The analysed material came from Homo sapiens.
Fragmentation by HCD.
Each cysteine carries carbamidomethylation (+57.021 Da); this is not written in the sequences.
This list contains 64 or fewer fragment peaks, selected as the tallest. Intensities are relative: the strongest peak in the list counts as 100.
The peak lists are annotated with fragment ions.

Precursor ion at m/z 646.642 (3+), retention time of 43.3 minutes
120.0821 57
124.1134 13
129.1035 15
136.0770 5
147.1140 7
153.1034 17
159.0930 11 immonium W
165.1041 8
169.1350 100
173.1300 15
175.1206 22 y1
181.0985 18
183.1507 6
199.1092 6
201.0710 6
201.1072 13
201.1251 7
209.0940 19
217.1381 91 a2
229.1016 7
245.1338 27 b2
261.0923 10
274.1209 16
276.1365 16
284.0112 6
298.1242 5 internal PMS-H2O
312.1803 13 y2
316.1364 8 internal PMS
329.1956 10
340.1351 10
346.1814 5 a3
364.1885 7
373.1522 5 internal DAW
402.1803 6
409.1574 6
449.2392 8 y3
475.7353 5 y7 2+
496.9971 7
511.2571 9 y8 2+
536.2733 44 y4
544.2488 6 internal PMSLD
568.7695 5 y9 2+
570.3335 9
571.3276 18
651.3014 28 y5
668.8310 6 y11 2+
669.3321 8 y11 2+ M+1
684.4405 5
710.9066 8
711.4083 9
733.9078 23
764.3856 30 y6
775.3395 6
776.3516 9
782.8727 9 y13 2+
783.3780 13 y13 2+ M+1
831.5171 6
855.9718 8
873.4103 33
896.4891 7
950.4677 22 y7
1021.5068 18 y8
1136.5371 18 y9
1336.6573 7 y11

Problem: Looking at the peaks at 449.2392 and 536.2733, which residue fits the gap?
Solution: The step is 87.0341; serine (S) has residue mass 87.0320 and matches it.

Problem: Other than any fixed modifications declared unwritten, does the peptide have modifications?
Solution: No, none.

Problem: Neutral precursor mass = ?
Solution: Computed: 1936.904 Da. Method: (m/z − 1.00728) × 3.

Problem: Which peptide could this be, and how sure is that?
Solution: IMEPMSLDAWLDSHHR
ID confidence: near certain

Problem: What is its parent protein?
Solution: 3-hydroxyanthranilate 3,4-dioxygenase (HAAO, P46952), residues 177 to 192.